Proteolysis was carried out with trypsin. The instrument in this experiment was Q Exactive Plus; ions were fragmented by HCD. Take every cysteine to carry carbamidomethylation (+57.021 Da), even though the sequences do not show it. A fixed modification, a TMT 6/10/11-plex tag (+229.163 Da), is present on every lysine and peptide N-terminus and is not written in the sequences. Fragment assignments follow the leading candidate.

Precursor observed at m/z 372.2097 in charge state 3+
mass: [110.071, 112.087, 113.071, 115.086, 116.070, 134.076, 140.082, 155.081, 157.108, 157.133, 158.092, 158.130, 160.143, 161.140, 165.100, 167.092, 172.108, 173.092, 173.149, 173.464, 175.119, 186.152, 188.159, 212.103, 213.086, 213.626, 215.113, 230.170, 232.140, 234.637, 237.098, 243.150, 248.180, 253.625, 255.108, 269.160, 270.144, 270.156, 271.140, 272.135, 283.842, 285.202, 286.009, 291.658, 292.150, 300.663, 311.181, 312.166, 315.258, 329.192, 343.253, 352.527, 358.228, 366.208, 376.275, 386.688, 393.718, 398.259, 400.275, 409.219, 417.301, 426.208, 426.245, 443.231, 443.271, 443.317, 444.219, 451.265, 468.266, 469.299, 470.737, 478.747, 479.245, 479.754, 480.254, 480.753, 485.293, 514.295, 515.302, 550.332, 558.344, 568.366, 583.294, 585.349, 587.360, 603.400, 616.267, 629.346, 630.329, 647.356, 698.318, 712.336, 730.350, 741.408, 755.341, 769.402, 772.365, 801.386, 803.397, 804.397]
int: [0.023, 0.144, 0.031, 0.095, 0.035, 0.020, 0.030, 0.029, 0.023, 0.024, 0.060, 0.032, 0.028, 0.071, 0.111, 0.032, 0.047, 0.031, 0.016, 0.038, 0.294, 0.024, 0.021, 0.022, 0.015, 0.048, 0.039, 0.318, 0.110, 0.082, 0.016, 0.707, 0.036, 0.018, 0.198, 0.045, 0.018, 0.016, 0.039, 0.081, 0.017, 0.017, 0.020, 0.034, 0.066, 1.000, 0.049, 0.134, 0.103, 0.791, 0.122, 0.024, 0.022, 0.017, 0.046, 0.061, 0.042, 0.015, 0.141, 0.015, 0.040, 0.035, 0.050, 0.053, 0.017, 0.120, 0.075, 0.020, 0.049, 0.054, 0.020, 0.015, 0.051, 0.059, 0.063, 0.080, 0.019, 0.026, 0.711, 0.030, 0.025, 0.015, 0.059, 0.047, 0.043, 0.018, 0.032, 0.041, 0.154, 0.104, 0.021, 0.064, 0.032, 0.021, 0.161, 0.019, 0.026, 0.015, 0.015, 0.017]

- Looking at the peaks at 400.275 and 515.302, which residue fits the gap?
  The gap equals 115.027 and corresponds to aspartate (D), which has a residue mass of 115.027.

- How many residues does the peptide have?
  8 residues in total.

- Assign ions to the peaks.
  175.119	y1 +R
232.140	y2 +G
329.192	y3 +P
165.100	y3^2
485.293	y4 +R
243.150	y4^2
300.663	y5^2 +D
772.365	y7 +GD
386.688	y7^2
343.253	b1 +I
400.275	b2 +G
515.302	b3 +D
630.329	b4 +D
393.718	b5^2 +R
157.108	y1-H2O
158.092	y1-NH3
215.113	y2-NH3
311.181	y3-H2O
312.166	y3-NH3
468.266	y4-NH3
234.637	y4-NH3^2
583.294	y5-NH3
291.658	y5-H2O^2
292.150	y5-NH3^2
698.318	y6-NH3
755.341	y7-NH3
769.402	b5-NH3
315.258	a1
366.208	precursor-H2O^3
155.081	int. PG
272.135	int. DR
426.208	int. DRPG
112.087	R-NH3 immonium
230.170	tag ion

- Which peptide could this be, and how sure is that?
  IGDDRPGR
Conf.: 0.99
Alternative assignments: none close

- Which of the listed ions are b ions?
  b1, b2, b3, b4 and b5.

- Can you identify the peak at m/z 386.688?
  m/z 386.688 is labelled y7^2, which refers to the last 7 residues (GDDRPGR), charge 2+.